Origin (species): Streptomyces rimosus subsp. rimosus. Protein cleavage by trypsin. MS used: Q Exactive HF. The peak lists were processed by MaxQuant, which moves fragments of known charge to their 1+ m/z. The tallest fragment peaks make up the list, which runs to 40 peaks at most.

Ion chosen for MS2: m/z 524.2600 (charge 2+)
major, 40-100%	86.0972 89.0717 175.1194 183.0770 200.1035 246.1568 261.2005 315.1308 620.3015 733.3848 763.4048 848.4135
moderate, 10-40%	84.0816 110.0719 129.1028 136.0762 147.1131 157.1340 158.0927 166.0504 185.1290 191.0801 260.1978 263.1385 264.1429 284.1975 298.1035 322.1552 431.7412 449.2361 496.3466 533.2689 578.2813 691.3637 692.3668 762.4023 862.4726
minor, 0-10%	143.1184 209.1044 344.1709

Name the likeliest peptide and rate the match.
AQDLSATDAR
Match confidence: 90%

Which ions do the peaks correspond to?
86.10 imm(L/I); 158.09 y1-NH3; 175.12 y1; 183.08 b2-NH3; 200.10 b2; 246.16 y2; 298.10 b3-NH3; 315.13 b3; 533.27 y5; 620.30 y6; 733.38 y7; 848.41 y8

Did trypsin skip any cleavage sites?
It has none.